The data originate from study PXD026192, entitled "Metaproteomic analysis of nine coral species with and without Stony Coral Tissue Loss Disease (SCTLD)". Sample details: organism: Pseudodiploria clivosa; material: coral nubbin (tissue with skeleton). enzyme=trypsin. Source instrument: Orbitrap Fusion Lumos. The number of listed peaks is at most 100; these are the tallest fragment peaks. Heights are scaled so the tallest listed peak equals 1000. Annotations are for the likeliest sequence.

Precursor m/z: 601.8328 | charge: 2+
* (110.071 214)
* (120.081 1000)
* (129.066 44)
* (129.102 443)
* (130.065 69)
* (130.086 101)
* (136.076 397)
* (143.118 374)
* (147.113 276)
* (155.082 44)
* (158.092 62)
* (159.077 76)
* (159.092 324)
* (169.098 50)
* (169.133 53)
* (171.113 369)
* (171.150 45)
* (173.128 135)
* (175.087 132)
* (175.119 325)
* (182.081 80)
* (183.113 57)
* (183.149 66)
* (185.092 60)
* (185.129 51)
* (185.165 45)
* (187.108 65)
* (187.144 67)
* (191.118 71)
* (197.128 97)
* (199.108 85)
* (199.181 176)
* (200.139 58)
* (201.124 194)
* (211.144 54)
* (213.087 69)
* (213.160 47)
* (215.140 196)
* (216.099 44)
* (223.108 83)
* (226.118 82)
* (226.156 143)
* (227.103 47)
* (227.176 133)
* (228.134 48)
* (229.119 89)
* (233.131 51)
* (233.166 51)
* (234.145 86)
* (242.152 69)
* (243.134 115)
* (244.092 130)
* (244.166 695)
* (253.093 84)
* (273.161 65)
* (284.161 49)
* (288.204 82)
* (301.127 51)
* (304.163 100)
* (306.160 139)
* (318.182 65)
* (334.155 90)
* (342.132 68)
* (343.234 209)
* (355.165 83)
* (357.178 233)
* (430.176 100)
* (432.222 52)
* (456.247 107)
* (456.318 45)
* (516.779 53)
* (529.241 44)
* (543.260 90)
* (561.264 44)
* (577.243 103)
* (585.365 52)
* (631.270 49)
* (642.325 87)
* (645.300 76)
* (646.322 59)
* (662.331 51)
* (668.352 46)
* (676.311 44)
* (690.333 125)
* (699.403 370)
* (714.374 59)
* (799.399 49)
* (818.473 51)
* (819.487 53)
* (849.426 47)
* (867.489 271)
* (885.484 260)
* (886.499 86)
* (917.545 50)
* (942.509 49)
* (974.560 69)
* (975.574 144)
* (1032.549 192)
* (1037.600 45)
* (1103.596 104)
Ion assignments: 147.113 = y1 +K | 244.166 = y2 +P | 343.234 = y3 +V | 456.318 = y4 +I | 585.365 = y5 +E | 699.403 = y6 +N | 885.484 = y7 +W | 1032.549 = y8 +F | 516.779 = y8++ | 1103.596 = y9 +A | 171.113 = b2 +VA | 318.182 = b3 +F | 129.102 = y1-H2O | 130.086 = y1-NH3 | 226.156 = y2-H2O | 143.118 = a2 | 357.178 = internal NEI | 430.176 = internal WNE | 456.247 = internal NEIV | 543.260 = internal WNEI | 577.243 = internal FWNE | 120.081 = imm. F | 159.092 = imm. W
Peptide candidates: {"VAFWNEIVPK": "firm"}
Formula: C59H87N13O14
Mass error: +1.2 ppm
Explained intensity: 46%
Backbone bonds with an ion: 9 of 9
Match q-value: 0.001
Measured neutral mass: 1201.651 Da